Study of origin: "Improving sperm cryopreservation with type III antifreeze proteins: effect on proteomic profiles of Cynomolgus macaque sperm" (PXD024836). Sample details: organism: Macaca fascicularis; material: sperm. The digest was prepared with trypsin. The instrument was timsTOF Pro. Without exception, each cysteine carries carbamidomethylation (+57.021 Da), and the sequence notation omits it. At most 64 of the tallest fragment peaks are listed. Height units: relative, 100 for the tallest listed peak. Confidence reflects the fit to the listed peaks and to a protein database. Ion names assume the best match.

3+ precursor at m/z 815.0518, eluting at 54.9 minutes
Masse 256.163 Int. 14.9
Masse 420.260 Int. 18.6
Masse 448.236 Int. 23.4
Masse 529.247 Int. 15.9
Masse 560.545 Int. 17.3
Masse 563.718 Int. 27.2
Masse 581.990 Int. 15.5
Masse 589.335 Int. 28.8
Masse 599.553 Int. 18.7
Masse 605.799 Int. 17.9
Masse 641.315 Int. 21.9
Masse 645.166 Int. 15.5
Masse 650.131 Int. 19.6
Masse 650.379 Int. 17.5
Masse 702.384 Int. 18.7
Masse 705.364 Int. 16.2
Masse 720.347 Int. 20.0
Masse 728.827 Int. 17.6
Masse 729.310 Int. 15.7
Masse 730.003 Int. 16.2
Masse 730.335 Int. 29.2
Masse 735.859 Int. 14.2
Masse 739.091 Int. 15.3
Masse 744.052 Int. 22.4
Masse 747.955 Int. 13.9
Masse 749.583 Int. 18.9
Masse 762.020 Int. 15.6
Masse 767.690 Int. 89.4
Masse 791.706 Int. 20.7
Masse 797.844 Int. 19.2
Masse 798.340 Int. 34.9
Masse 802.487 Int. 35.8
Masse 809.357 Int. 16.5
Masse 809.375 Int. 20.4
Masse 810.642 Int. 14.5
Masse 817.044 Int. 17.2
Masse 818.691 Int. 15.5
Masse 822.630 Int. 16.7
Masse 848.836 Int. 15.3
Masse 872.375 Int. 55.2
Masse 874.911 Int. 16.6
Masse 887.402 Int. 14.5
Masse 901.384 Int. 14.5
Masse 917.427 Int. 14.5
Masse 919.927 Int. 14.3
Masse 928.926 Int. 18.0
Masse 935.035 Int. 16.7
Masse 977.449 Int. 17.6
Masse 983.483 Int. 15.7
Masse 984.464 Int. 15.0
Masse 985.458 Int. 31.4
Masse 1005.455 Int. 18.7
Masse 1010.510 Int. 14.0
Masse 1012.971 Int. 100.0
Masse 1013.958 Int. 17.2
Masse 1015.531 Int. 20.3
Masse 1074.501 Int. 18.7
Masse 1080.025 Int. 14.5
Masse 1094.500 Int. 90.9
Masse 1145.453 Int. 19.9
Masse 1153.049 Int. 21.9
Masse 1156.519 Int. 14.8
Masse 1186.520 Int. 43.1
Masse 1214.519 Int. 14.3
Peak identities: y18^2+ (1012.971), y19^2+ (1094.500), y14^2+ isotope (798.340), y19^3+ isotope (730.335), b6 (589.335), precursor-17^3+ (809.375), y10-17 (1145.453), y14^2+ (797.844), y19^3+ (730.003), y13^2+ (729.310), y17^2+ (984.464), b3 (256.163), y8-18 (901.384)
Suggested sequence: AALYGLLFHSHADQDDWEGGLK
Probability: 90%
Formula: C111H159N29O34
Theoretical neutral mass: 2442.1604 Da
Mass error: -11.0 ppm
Bond coverage: 6 of 21
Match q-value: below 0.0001
Neutral mass: 2442.134 Da